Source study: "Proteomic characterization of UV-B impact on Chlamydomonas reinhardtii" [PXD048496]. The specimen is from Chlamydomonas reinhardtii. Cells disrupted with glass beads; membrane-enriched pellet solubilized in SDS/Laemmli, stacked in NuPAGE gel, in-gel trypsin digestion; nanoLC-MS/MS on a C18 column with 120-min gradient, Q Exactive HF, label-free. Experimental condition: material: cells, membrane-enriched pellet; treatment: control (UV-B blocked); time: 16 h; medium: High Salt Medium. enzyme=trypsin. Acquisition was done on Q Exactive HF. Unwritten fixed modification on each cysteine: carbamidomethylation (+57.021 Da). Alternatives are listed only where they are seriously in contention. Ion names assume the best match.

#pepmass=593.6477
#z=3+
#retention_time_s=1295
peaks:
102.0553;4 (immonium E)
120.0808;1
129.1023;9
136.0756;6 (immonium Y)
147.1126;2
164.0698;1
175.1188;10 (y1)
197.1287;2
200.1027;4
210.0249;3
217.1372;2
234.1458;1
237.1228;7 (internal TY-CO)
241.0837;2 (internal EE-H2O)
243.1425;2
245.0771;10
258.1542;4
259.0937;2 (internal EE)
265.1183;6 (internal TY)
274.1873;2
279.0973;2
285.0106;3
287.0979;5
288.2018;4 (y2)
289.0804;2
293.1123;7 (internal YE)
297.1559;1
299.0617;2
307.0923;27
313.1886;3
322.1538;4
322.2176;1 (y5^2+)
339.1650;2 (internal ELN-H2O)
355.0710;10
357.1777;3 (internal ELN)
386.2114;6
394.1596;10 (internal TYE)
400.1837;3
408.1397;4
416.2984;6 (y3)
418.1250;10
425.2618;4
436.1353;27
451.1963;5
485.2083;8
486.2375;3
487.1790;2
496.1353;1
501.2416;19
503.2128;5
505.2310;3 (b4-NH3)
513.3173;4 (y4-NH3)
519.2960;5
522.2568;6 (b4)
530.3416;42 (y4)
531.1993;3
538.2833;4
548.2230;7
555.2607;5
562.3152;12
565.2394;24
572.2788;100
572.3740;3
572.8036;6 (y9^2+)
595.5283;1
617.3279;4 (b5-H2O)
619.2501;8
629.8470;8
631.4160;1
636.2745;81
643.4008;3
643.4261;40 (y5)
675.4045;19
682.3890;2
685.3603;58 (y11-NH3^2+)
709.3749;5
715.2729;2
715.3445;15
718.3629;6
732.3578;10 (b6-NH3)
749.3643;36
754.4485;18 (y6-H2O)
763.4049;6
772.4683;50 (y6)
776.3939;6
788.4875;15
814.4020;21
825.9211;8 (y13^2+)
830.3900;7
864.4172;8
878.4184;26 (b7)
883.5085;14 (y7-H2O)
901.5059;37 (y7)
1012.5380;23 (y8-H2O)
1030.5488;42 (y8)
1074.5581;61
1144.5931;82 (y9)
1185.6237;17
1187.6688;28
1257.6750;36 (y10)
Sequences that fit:
  KTYELNEEEINKLR: 99%
Calculated monoisotopic mass: 1777.9210 Da
Mass error: +0.1 ppm
Intensity explained: 45%
Protein match: Uncharacterized protein (CHLRE_12g493950v5, A8JDP6)
Organism: Chlamydomonas reinhardtii
Order taken from the database: T2-E4